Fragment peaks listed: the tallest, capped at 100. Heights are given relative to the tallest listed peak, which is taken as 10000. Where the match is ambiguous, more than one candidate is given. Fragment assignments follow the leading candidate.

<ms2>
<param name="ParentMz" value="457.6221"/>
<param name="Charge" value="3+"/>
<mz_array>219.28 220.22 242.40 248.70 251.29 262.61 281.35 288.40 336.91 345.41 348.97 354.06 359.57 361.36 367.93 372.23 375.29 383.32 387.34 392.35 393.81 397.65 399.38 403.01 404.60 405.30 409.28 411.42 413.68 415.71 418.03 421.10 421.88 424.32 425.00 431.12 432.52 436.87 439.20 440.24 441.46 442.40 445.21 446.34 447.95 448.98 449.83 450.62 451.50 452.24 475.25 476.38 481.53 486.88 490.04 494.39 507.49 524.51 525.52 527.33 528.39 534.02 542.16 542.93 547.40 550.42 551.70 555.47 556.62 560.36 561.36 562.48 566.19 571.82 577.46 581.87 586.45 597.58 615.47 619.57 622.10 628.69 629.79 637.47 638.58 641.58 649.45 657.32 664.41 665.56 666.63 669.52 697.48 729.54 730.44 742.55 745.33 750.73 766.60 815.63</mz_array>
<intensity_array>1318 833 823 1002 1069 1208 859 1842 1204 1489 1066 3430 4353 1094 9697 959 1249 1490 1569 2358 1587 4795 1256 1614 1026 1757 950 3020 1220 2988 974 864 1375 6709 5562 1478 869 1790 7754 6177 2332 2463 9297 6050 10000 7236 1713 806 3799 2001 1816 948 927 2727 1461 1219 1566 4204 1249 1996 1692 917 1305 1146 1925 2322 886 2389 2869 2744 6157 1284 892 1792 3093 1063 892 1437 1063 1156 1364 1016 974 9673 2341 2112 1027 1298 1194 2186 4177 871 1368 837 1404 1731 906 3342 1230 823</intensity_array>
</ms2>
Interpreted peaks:
mz,ion
288.40,y(2) +LR
451.50,y(3) +Y
550.42,y(4) +V
637.47,y(5) +S
424.32,y(7)(2+) +PL
622.10,y(11)(2+)
524.51,b(5)
367.93,b(7)(2+) +PL
507.49,b(5)-17
411.42,b(4) or b(8)(2+)
525.52,b(5) 13C
638.58,y(5) 13C
Putative IDs: {"KKGPIPLSVYLR": 0.99}
Calculated monoisotopic mass: 1369.8446 Da
Precursor error: -0.1 ppm
Matched intensity: 20%
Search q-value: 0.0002
Source protein: Uncharacterized protein (SELMODRAFT_170832, D8RES0)
Position in protein: 21-32
Observed mass: 1369.844 Da

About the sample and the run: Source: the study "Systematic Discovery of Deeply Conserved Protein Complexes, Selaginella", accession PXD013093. The sample is from Selaginella moellendorffii. Sample details: run type: fraction series; material: green tissue; extract: native protein extract, size exclusion chromatography; fraction: SEC fraction 03. The digest was prepared with trypsin. The peptides were measured on Orbitrap Fusion Lumos. Fragment m/z values are accurate only to about 0.5.